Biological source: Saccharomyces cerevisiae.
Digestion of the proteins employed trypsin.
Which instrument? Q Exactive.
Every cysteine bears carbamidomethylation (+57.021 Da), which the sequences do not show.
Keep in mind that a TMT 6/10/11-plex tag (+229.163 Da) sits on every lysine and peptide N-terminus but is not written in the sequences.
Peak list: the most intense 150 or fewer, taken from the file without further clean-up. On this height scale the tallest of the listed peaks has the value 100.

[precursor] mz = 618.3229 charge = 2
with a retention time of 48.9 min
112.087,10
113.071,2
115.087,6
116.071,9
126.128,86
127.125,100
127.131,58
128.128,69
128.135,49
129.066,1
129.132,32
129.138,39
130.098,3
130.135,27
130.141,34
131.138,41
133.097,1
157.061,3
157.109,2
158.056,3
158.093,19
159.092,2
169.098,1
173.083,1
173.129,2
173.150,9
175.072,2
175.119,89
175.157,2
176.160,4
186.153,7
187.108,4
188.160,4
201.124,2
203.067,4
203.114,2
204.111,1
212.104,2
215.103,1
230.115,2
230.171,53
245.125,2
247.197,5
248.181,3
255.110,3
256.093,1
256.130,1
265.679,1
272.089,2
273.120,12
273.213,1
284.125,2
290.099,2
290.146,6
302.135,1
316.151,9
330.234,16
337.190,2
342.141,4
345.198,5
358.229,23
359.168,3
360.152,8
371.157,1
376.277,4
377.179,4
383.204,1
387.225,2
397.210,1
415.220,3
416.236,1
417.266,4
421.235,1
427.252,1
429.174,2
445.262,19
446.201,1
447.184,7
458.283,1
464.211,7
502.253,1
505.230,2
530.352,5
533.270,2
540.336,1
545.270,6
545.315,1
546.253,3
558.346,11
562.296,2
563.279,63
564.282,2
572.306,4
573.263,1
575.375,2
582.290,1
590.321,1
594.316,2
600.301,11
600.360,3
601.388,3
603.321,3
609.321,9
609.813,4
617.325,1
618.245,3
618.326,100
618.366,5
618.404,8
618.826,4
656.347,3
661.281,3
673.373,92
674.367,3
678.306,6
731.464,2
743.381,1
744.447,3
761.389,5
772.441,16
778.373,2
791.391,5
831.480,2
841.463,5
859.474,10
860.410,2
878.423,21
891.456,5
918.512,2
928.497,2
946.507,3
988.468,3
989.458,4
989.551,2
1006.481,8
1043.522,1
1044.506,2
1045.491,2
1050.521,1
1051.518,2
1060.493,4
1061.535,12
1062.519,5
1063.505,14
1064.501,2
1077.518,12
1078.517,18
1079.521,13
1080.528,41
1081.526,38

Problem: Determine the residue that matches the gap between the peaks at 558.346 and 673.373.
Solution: Peak-to-peak difference 115.027; matches aspartate (D), residue mass 115.027.

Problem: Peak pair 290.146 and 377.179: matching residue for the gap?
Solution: The difference is 87.033, which corresponds to serine (S), residue mass 87.032.

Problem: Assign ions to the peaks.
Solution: immonium R-NH3 112.087; reporter 126.128; reporter 127.125; reporter 127.131; reporter 128.128; reporter 128.135; reporter 129.132; reporter 129.138; reporter 130.135; reporter 130.141; reporter 131.138; internal-SS-H2O 157.061; y(1)-H2O 157.109; y(1)-NH3 158.093; internal-VS-H2O 169.098; internal-SL-CO 173.129; internal-SS 175.072; y(1) 175.119; internal-VS 187.108; internal-SL 201.124; internal-SD 203.067; internal-DV 215.103; cleaved tag 230.171; internal-SSD-H2O 272.089; y(2)-NH3 273.120; internal-DVS-H2O 284.125; internal-SSD 290.099; y(2) 290.146; internal-DVS 302.135; internal-SLD 316.151; a(1) 330.234; b(1) 358.229; y(3)-H2O 359.168; y(3)-NH3 360.152; y(3) 377.179; internal-SLDV 415.220; a(2) 417.266; b(2)-H2O 427.252; b(2) 445.262; y(4)-H2O 446.201; y(4)-NH3 447.184; y(4) 464.211; a(3) 530.352; b(3)-H2O 540.336; y(5)-H2O 545.270; y(5)-NH3 546.253; b(3) 558.346; y(5) 563.279; y(5) iso1 564.282; p-H2O^2 609.321; p-NH3^2 609.813; p^2 618.326; p^2 iso1 618.826; b(4)-NH3 656.347; y(6)-NH3 661.281; b(4) 673.373; y(6) 678.306; a(5) 744.447; b(5) 772.441; y(7) 791.391; a(6) 831.480; b(6)-H2O 841.463; b(6) 859.474; y(8)-H2O 860.410; y(8) 878.423; a(7) 918.512; b(7)-H2O 928.497; b(7) 946.507; b(8)-H2O 1043.522; b(8)-NH3 1044.506; b(8) 1061.535

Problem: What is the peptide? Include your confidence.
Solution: QSLDVSSDR
Confidence: 0.99